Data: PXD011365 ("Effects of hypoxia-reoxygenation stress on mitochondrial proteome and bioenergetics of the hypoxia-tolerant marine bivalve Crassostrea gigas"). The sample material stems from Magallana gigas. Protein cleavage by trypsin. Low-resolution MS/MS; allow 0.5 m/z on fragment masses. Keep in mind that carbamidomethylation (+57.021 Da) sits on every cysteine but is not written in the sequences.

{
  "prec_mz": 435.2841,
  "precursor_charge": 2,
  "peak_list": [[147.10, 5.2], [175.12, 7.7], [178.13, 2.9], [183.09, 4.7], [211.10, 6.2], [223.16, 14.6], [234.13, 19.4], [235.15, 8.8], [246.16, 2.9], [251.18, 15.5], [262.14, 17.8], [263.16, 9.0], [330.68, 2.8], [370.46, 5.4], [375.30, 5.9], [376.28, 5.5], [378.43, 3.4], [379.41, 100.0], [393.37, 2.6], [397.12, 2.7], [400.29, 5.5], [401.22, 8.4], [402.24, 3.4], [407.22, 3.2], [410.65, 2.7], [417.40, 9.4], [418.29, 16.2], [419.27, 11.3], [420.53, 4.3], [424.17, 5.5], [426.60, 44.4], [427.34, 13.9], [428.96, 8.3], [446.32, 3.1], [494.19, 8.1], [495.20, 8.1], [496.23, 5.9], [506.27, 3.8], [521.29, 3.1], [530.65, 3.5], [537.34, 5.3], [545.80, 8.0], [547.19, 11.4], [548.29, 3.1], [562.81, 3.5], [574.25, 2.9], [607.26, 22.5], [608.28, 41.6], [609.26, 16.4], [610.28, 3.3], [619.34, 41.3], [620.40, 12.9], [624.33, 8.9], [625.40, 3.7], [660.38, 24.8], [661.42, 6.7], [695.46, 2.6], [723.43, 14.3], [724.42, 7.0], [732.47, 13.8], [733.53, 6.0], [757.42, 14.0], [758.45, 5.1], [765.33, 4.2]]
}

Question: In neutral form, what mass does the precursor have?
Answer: 868.554 Da, the result of (m/z minus 1.00728) times 2.

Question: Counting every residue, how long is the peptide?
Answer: It has 7 residues.

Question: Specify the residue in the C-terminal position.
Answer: K, that is, lysine.

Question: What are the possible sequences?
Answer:
#1 HILLFVK (confidence 0.99)

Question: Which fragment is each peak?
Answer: 147.10 = y1; 223.16 = a2; 246.16 = y2; 251.18 = b2; 375.30 = y3-18; 393.37 = y3; 426.60 = parent-18(2+); 506.27 = y4; 619.34 = y5; 620.40 = y5 M+1; 624.33 = b5; 625.40 = b5 M+1; 695.46 = a6; 723.43 = b6; 724.42 = b6 M+1; 732.47 = y6; 733.53 = y6 M+1